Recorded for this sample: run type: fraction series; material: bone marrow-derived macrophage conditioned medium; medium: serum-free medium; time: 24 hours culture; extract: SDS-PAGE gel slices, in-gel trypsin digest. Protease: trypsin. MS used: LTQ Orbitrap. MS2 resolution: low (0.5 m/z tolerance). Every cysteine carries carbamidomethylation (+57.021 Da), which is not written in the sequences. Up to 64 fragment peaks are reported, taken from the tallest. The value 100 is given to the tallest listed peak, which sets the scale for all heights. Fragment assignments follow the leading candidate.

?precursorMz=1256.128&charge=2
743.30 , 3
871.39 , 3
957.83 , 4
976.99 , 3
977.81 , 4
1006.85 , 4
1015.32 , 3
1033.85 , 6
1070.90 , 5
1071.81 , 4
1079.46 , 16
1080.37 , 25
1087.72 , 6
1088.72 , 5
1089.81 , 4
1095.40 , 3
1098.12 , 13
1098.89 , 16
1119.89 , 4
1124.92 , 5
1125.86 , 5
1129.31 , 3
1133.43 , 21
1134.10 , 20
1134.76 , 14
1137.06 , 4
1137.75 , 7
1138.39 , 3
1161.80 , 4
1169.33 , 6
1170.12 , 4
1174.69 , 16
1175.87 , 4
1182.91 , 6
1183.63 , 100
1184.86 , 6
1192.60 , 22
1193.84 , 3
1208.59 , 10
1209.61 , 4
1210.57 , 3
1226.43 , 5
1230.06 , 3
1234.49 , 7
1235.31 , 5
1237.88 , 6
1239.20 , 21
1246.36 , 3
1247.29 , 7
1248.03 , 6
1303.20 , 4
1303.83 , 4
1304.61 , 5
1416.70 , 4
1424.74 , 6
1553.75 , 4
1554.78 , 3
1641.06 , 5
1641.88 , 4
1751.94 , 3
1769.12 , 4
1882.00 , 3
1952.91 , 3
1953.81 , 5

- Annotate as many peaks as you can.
  1087.72: y9; 1303.83: y11; 1416.70: y12; 1553.75: y13; 1641.06: y14; 1769.12: y15; 1882.00: y16; 1079.46: y18 2+; 743.30: b6; 871.39: b7; 1095.40: b9; 1208.59: b10; 1424.74: b12; 1952.91: b16; 1098.12: b18 2+; 1133.43: b19 2+; 1751.94: y15-NH3; 1247.29: precursor-H2O 2+; 1088.72: y9 isotope; 1209.61: b10 isotope; 1554.78: y13 isotope; 1641.88: y14 isotope

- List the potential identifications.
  {"THDLYIQSHISENREEIEAVK": "very high, 99%"}

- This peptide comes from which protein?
  Guanine deaminase (Gda, Q9R111), residues 232 to 252.

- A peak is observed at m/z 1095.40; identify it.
  The peak at m/z 1095.40 comes from b9, that is, the first 9 residues (THDLYIQSH), charge 1+.

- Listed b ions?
  b6, b7, b9, b10, b12, b16, b18 and b19.

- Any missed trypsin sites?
  1 found, after R14.